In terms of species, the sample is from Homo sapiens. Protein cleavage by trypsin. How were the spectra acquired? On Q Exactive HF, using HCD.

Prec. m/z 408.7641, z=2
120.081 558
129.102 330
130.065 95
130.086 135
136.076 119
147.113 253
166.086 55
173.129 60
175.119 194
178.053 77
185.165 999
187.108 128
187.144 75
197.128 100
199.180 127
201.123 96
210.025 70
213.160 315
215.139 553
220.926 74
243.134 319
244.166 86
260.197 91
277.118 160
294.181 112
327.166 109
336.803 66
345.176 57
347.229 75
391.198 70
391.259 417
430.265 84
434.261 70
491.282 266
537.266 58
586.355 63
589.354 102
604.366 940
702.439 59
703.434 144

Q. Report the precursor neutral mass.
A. Subtract 1.00728 from the m/z and multiply the result by 2: 815.514 Da.

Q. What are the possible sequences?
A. {"LVLGSSLK": "98%"}

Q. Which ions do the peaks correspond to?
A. a2 at 185.165, y6 at 604.366, y1-18 at 129.102, b2 at 213.160, y5 at 491.282, y1 at 147.113, y7 at 703.434, y1-17 at 130.086, internal-SL at 201.123, y2 at 260.197, y3 at 347.229, y4 at 434.261, y6-18 at 586.355, internal-SL-28 at 173.129, internal-LGSS at 345.176